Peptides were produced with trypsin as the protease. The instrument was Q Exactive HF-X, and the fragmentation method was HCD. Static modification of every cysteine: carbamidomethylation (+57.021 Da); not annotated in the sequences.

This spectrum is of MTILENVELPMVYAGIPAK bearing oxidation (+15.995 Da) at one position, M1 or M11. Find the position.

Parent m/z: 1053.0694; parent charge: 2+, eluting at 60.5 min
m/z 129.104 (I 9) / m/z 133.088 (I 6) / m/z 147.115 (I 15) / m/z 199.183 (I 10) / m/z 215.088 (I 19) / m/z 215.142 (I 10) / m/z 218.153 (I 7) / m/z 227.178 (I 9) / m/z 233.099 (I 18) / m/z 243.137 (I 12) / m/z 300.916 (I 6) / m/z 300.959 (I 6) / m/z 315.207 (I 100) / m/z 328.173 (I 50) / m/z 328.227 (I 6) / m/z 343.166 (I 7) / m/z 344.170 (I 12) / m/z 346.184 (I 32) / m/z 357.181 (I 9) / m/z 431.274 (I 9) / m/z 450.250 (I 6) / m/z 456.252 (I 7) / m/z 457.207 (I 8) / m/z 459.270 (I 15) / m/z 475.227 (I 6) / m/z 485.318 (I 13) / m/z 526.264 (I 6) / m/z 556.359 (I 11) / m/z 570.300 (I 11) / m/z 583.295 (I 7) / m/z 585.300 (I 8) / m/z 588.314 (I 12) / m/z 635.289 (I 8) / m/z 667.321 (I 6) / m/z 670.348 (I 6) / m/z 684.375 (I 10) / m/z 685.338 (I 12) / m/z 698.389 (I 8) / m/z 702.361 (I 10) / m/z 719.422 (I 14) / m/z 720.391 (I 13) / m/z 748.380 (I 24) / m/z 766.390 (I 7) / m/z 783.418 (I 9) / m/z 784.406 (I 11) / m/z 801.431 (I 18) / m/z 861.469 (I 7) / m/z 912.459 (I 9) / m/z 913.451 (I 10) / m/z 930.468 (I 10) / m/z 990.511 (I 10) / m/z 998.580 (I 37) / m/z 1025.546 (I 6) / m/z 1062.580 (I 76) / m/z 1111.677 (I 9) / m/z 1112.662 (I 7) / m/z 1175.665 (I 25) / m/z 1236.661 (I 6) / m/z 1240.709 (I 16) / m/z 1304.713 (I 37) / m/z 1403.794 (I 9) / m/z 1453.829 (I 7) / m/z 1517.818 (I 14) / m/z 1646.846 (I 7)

Site = M11; peptide = MTILENVELPM[+15.9949]VYAGIPAK. b3 at 346.184, y10 at 1062.580 and y12 at 1304.713 will fit M11 but will not fit M1.

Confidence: confident
Peak identities:
129.104,y1-H2O
147.115,y1
199.183,IL-CO internal
215.088,b2-H2O
215.142,TI internal
218.153,y2
227.178,IL internal
233.099,b2
243.137,LE internal
315.207,y3
328.173,b3-H2O
328.227,TIL internal
343.166,ENV internal
344.170,PM[+15.9949]V internal
346.184,b3
357.181,LEN internal
431.274,a4
456.252,LENV internal
459.270,b4
485.318,y5
556.359,y6
570.300,b5-H2O
588.314,b5
685.338,b6-NH3
702.361,b6
719.422,y7
783.418,b7-H2O
784.406,b7-NH3
801.431,b7
912.459,b8-H2O
913.451,b8-NH3
930.468,b8
998.580,y10-CH4SO
1025.546,b9-H2O
1062.580,y10
1175.665,y11
1240.709,y12-CH4SO
1304.713,y12
1403.794,y13
1453.829,y14-CH4SO
1517.818,y14